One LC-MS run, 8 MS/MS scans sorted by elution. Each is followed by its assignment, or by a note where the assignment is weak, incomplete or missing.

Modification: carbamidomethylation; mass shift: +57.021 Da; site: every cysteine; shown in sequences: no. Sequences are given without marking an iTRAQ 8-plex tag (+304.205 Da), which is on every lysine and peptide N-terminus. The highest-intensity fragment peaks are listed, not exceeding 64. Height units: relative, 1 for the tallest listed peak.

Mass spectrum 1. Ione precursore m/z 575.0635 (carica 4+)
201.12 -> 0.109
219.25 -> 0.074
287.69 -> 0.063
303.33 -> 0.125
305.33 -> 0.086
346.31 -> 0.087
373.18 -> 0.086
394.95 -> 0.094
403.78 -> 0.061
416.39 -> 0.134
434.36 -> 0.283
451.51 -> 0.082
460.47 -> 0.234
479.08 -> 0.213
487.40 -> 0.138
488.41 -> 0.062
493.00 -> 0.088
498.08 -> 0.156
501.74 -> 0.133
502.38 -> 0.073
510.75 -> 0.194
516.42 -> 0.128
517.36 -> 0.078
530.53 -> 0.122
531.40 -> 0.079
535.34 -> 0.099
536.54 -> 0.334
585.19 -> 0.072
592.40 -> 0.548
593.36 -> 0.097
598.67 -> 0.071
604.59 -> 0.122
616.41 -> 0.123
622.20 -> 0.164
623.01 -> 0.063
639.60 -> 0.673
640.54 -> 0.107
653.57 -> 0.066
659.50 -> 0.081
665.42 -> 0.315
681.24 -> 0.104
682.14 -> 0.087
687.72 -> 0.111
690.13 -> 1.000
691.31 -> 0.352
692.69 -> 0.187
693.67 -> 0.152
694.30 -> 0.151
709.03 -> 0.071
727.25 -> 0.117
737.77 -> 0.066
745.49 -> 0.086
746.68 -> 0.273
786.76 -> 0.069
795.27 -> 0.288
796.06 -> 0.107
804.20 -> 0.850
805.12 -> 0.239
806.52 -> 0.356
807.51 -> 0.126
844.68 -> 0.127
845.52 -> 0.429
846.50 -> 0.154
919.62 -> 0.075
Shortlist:
  ETGVDLTKD[Dehydrated]NM[Oxidation]ALQR: 0.70
  ETGVDLT[Dehydrated]KDNM[Oxidation]ALQR: 0.15
  something unlisted: 0.15
Too few site-determining ions to place the modification firmly.
Annotated peaks for the leading candidate: 690.13 = y9(2+), 804.20 = y11(2+), 639.60 = y8(2+), 592.40 = b3, 845.52 = y7, 806.52 = b5, 536.54 = y11(3+), 434.36 = b1, 746.68 = y10(2+), 460.47 = y9(3+) or b6(2+), 846.50 = y7 isotope, 487.40 = y4, 416.39 = y3, 807.51 = b5 isotope, 303.33 = y2, 727.25 = b8(2+), 535.34 = b2, 593.36 = b3 isotope, 919.62 = b6, 488.41 = y4 isotope, 403.78 = b5(2+)

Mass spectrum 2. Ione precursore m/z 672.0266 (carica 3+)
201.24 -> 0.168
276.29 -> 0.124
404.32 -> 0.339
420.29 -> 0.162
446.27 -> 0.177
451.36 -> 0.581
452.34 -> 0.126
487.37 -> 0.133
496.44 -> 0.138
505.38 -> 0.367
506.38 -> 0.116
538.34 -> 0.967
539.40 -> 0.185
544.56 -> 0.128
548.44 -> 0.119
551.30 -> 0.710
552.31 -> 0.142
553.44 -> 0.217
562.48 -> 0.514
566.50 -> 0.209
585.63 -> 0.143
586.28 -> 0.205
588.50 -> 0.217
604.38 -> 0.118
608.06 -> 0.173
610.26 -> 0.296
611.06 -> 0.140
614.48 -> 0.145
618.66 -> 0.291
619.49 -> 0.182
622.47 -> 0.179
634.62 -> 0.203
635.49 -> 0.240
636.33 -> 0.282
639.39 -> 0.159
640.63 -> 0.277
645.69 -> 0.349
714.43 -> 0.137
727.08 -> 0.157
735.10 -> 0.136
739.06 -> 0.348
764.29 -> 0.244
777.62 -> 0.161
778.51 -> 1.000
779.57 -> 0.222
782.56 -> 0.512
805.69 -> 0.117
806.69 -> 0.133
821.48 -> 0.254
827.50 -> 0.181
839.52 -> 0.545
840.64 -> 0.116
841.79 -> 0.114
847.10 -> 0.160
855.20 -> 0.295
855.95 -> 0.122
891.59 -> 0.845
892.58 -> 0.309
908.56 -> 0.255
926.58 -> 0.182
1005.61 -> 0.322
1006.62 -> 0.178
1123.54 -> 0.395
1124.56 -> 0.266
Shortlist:
  VM[Oxidation]VQINT[Dehydrated]SGEDSK: 0.55
  VM[Oxidation]VQINTS[Dehydrated]GEDSK: 0.25
  VM[Oxidation]VQINTSGED[Dehydrated]SK: 0.05
Too few site-determining ions to place the modification firmly.
Annotated peaks for the leading candidate: 778.51 = b4, 538.34 = y2, 891.59 = b5, 551.30 = b2, 451.36 = y1, 839.52 = y5, 562.48 = y8(2+), 782.56 = b12(2+) or y4, 1123.54 = y8, 505.38 = y7(2+), 739.06 = b11(2+), 404.32 = b1, 1005.61 = b6, 892.58 = b5 isotope, 1124.56 = y8 isotope, 821.48 = y5-H2O, 779.57 = b4 isotope, 553.44 = y8-H2O(2+), 588.50 = b8(2+), 539.40 = y2 isotope, 926.58 = y6, 622.47 = a3, 1006.62 = b6 isotope, 608.06 = b9-H2O(2+), 420.29 = y5(2+), 552.31 = b2 isotope, 496.44 = y7-H2O(2+), 452.34 = y1 isotope, 840.64 = y5 isotope

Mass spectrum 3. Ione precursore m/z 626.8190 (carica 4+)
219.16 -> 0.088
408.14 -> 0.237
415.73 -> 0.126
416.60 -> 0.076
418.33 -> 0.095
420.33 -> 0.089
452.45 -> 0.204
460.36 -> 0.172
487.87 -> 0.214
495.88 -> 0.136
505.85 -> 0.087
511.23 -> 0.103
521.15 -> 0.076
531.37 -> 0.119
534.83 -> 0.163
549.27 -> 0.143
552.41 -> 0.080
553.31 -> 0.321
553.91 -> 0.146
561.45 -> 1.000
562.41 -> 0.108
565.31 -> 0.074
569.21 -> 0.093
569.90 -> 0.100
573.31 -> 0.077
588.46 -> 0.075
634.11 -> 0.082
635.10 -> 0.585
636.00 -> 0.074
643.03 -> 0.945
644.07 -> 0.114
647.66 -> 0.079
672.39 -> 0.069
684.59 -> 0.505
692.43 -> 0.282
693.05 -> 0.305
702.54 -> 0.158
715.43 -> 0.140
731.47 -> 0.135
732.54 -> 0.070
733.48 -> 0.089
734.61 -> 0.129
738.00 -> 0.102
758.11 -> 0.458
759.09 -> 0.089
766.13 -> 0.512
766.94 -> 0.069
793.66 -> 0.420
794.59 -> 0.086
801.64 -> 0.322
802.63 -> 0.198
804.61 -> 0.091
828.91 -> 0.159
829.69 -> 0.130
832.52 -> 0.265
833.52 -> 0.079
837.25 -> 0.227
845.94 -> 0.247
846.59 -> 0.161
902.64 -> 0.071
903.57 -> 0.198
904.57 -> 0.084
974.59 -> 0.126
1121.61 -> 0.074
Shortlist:
  DEPSVAAM[Oxidation]VYP[Oxidation]FTGDHK: 0.50
  DEPSVAAM[Oxidation]VYPFTGDH[Oxidation]K: 0.10
  something unlisted: 0.40
Too few site-determining ions to place the modification firmly.
Annotated peaks for the leading candidate: 561.45 = b8(2+), 643.03 = y8(2+), 766.13 = y10(2+), 801.64 = y11(2+), 692.43 = y9(2+) or b10(2+), 832.52 = b5, 837.25 = y12(2+), 903.57 = b6, 534.83 = y11(3+), 549.27 = b2, 715.43 = b4-H2O, 974.59 = b7, 511.23 = y10(3+), 733.48 = b4, 420.33 = b1, 904.57 = b6 isotope, 833.52 = b5 isotope, 521.15 = a2, 588.46 = y2

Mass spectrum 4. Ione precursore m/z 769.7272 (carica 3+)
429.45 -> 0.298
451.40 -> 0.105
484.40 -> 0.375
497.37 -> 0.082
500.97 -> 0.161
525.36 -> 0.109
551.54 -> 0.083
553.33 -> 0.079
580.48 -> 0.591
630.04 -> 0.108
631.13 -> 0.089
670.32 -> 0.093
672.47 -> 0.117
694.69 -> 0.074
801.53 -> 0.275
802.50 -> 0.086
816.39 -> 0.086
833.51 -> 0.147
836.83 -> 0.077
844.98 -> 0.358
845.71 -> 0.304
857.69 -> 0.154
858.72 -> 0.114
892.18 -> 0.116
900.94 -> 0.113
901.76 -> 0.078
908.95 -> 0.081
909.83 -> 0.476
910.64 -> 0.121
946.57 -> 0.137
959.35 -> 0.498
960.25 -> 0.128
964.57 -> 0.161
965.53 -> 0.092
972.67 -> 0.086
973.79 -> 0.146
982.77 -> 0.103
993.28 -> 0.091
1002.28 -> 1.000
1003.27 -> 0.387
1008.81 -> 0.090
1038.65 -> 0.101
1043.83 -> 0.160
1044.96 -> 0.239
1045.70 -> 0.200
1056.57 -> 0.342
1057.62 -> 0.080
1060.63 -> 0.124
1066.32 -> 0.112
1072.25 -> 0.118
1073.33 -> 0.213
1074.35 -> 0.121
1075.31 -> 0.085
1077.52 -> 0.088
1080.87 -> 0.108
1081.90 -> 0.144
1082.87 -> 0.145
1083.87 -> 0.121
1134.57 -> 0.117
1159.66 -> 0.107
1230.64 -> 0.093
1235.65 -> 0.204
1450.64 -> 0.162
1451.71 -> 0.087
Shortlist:
  GYFEYIEEN[Deamidated]KYSR: 0.99
Chemical formula: C92[13C]14H155N23[15N]2O32 | Calculated monoisotopic mass: 2306.1680 Da | Intensity explained: 21%
Annotated peaks: 429.45 = y4(2+), 801.53 = b4, 1450.64 = b9, 964.57 = b5, 857.69 = y4, 973.79 = y12(2+), 946.57 = b5-H2O, 672.47 = b3 or y8(2+), 892.18 = y11(2+), 525.36 = b2, 1230.64 = y7, 965.53 = b5 isotope, 1077.52 = b6, 1451.71 = b9 isotope, 802.50 = b4 isotope, 972.67 = y5, 551.54 = y6(2+)

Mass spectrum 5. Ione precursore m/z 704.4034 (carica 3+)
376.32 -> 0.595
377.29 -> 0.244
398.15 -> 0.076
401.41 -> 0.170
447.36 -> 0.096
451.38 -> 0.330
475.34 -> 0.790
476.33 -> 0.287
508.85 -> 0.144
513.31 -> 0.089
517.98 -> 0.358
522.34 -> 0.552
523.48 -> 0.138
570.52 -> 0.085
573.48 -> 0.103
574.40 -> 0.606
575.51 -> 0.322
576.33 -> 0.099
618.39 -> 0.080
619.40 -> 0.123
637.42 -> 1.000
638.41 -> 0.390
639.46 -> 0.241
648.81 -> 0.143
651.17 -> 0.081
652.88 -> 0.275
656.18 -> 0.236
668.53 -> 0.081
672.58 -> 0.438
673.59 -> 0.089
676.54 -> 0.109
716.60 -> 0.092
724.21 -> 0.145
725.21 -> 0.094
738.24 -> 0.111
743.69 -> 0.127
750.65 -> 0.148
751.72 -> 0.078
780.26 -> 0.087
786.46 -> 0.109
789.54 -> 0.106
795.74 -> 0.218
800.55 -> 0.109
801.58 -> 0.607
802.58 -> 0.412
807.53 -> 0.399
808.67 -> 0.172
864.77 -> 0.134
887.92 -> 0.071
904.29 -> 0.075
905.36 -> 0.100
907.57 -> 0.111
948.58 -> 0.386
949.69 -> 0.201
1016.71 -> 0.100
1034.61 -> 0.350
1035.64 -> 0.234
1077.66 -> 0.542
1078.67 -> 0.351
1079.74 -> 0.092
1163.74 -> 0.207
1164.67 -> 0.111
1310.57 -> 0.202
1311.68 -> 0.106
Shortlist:
  AVVQVFEGTS[Dehydrated]GIDAK: 0.55
  AVVQVFEGT[Dehydrated]SGIDAK: 0.30
Too few site-determining ions to place the modification firmly.
Annotated peaks for the leading candidate: 637.42 = y3, 475.34 = b2, 801.58 = b5, 574.40 = b3, 376.32 = b1, 522.34 = y2, 1077.66 = b7, 672.58 = b11-H2O(2+), 807.53 = y5, 638.41 = y3 isotope, 948.58 = b6, 517.98 = y8(2+), 1078.67 = b7 isotope, 1034.61 = y8, 451.38 = y1, 476.33 = b2 isotope, 652.88 = b10(2+), 656.18 = y10(2+), 1035.64 = y8 isotope, 795.74 = b13(2+), 1163.74 = y9, 949.69 = b6 isotope, 808.67 = y5 isotope, 750.65 = y4, 508.85 = y8-H2O(2+), 523.48 = y2 isotope, 619.40 = y3-H2O, 738.24 = b12(2+), 1164.67 = y9 isotope, 786.46 = b13-H2O(2+), 789.54 = y5-H2O, 573.48 = y9-H2O(2+), 447.36 = a2, 618.39 = b9(2+), 751.72 = y4 isotope

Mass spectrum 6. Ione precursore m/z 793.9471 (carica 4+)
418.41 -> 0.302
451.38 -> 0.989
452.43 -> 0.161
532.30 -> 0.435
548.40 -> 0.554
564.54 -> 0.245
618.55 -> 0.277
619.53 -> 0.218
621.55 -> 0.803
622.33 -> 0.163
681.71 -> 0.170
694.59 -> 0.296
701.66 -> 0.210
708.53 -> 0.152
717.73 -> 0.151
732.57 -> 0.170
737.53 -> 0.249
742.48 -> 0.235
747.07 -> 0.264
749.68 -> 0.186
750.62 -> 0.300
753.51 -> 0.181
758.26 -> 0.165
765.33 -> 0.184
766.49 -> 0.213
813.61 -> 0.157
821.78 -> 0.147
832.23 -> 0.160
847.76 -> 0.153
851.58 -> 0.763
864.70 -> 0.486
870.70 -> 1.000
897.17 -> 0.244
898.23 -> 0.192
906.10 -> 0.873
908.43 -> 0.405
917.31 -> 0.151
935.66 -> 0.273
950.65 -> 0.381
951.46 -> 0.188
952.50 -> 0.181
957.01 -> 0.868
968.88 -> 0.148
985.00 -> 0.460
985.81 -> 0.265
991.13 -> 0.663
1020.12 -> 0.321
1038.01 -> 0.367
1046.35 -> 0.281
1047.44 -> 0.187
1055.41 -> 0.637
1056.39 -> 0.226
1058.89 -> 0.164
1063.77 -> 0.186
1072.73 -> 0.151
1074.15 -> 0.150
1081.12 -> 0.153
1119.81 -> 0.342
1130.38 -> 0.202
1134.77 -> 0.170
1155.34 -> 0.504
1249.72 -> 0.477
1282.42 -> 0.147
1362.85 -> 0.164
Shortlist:
  LSIW[Dioxidation]NIADIADKQEANEGLK: 0.85
  something unlisted: 0.15
Chemical formula: C119[13C]21H230N35[15N]3O44 | Calculated monoisotopic mass: 3171.7544 Da | Intensity explained: 52%
Annotated peaks: 870.70 = y10(2+), 451.38 = y1, 906.10 = y11(2+), 621.55 = y3, 991.13 = b12(2+), 1055.41 = b13(2+), 1155.34 = b15(2+), 864.70 = y5, 1249.72 = b8, 950.65 = b5, 1119.81 = b14(2+), 1020.12 = y13(2+), 418.41 = b1, 750.62 = y4, 1046.35 = b13-H2O(2+), 618.55 = b3, 935.66 = y6, 564.54 = y2, 951.46 = b5 isotope, 1063.77 = b6, 732.57 = y4-H2O, 1134.77 = b7, 1362.85 = b9, 452.43 = y1 isotope, 708.53 = b10-H2O(2+), 717.73 = b10(2+)

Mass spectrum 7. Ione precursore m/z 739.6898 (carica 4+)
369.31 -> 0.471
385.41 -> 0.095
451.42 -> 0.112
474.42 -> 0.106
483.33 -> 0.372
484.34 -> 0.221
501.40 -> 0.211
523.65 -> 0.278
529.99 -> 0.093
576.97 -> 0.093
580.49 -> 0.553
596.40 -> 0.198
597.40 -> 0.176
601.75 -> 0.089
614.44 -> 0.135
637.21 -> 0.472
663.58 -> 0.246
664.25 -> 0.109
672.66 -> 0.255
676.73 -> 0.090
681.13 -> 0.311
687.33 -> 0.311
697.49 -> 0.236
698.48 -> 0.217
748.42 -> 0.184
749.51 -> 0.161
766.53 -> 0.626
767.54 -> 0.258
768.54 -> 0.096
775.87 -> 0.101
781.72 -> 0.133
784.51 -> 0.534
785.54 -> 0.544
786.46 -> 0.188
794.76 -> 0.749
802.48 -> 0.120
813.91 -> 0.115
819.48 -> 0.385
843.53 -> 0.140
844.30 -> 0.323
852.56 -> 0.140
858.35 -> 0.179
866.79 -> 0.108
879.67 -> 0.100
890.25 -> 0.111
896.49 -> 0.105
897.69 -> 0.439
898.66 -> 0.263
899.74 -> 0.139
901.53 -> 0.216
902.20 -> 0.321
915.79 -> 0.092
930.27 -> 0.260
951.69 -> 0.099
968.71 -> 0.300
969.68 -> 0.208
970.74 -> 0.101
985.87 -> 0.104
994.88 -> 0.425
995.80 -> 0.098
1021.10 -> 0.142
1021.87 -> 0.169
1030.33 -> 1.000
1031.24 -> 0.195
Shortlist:
  KPLVIIAEDVDGEALST[Dehydrated]LVLNR: 0.50
  KPLVIIAEDVDGEALS[Dehydrated]TLVLNR: 0.40
Too few site-determining ions to place the modification firmly.
Annotated peaks for the leading candidate: 1030.33 = b14(2+), 794.76 = b9(2+), 580.49 = b5(2+), 784.51 = y7, 637.21 = b6(2+), 369.31 = b1(2+), 897.69 = y8, 994.88 = b13(2+), 483.33 = y4-H2O, 844.30 = b10(2+), 968.71 = y9, 898.66 = y8 isotope, 930.27 = b12(2+), 672.66 = b7(2+), 697.49 = y6, 901.53 = b11(2+), 501.40 = y4, 969.68 = y9 isotope, 614.44 = y5, 474.42 = b3(2+)

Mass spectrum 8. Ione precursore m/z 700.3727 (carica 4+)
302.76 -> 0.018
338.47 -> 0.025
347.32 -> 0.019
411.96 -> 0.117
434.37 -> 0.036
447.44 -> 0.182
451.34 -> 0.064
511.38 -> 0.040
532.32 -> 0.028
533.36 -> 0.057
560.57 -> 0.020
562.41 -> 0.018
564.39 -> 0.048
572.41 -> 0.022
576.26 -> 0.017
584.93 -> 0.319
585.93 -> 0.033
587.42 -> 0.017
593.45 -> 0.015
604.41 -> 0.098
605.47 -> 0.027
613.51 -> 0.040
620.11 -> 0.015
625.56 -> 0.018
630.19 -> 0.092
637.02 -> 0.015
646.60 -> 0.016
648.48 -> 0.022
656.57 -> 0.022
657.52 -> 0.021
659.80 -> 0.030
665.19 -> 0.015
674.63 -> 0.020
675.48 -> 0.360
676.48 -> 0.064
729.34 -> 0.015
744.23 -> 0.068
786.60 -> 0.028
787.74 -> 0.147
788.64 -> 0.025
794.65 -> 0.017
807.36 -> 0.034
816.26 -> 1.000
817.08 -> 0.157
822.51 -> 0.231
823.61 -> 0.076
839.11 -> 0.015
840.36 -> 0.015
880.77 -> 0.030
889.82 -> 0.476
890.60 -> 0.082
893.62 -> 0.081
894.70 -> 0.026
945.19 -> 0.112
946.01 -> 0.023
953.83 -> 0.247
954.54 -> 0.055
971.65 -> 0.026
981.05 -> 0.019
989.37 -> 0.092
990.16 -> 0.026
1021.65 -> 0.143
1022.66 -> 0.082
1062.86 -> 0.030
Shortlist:
  EVAAFAQFGSDLDAATQQLLSRGV: 0.99
Chemical formula: C116[13C]7H196N33[15N]O40 | Calculated monoisotopic mass: 2797.4553 Da | Intensity explained: 74% | Specificity: one end was not made by the enzyme
Annotated peaks: 816.26 = y16(2+), 889.82 = y17(2+), 675.48 = b4, 584.93 = b8(2+), 953.83 = y18(2+), 822.51 = b5, 447.44 = b6(2+), 787.74 = y15(2+), 1021.65 = b7, 411.96 = b5(2+), 604.41 = b3, 630.19 = y12(2+), 989.37 = y19(2+), 1022.66 = b7 isotope, 893.62 = b6, 823.61 = b5 isotope, 676.48 = b4 isotope, 533.36 = b2, 434.37 = b1, 605.47 = b3 isotope, 894.70 = b6 isotope, 572.41 = y11(2+)

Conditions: Sampled organism(s): Rattus rattus. Experimental condition: material: INS-1E insulinoma cells; strain: INS-1E. Digestion protease: trypsin. Mass spectrometer LTQ Orbitrap Velos, fragmentation CID. MS2 resolution: low (0.5 m/z tolerance).